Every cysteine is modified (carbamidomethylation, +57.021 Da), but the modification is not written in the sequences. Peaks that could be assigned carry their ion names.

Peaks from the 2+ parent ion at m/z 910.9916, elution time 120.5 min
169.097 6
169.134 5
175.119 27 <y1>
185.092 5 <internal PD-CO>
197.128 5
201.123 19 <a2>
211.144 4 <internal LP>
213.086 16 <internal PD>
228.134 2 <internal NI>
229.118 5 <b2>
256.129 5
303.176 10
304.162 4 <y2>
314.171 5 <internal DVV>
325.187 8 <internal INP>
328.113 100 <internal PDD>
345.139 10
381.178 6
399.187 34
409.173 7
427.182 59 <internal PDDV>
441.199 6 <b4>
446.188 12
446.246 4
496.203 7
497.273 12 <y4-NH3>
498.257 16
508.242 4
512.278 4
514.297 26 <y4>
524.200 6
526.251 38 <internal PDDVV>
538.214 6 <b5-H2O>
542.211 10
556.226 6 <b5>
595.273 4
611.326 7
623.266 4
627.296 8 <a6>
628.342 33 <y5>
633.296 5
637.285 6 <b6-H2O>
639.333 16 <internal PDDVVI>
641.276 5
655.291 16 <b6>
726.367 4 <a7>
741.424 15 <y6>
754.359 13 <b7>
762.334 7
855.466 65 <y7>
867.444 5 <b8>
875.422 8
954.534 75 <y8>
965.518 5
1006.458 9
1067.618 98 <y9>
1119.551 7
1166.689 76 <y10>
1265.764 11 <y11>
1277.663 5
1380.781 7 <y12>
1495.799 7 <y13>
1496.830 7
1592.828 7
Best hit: DLPDDVVIVNINPLER, secure
PTMs: none
Formula: C80H133N21O27
Precursor mass error: +0.4 ppm
Cleavages seen: 13 of 15
From protein: Phospholipase, patatin-like family (SPO2064, Q5LRR1)
Taxon: Ruegeria pomeroyi
Observed mass: 1819.969 Da
Residues whose order the peaks leave open: D1-L2, P13-L14

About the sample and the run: Species in the dataset: Alteromonas macleodii and Ruegeria pomeroyi DSS-3. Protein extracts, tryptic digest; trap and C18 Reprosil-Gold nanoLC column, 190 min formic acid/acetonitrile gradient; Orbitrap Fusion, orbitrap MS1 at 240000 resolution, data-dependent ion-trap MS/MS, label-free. Protease: trypsin. Measurements were performed with Orbitrap Fusion as the instrument.